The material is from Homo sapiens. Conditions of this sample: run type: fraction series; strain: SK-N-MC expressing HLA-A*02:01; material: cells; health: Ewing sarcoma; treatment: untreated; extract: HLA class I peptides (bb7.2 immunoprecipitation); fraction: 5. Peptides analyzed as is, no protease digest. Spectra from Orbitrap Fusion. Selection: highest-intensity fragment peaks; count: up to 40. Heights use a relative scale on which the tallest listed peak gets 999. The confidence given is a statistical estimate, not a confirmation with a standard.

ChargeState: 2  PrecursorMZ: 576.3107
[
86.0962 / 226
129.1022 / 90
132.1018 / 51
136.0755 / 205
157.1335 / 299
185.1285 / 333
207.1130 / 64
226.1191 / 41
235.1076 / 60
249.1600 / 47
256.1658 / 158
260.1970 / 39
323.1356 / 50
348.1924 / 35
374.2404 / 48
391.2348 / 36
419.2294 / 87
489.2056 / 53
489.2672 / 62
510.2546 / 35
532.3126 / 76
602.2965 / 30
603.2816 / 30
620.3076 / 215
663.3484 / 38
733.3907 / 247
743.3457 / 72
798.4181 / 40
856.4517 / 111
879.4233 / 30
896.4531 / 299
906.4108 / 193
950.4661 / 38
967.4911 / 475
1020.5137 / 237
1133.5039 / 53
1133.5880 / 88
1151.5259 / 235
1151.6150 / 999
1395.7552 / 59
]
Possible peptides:
1. ALAYIMDNKL, 99%
Mods: none
Theoretical neutral mass: 1150.6056 Da
Mass error: +1.1 ppm
Backbone bonds with an ion: 8 of 9
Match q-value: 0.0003
Protein's organism: Homo sapiens
Residues whose order the peaks leave open: A1-L2
Ion assignments:
- imm(L/I), 86.0962
- y1+, 132.1018
- imm(Y), 136.0755
- a2+, 157.1335
- b2+, 185.1285
- int. AY-CO, 207.1130
- int. AY, 235.1076
- b3+, 256.1658
- y2+, 260.1970
- int. LAY, 348.1924
- y3+, 374.2404
- a4+, 391.2348
- b4+, 419.2294
- y4+, 489.2672
- b5+, 532.3126
- y5-H2O+, 602.2965
- y5-NH3+, 603.2816
- y5+, 620.3076
- b6+, 663.3484
- y6+, 733.3907
- y7-NH3+, 879.4233
- y7+, 896.4531
- y8-NH3+, 950.4661
- y8+, 967.4911
- b9+, 1020.5137
- prec+, 1151.6150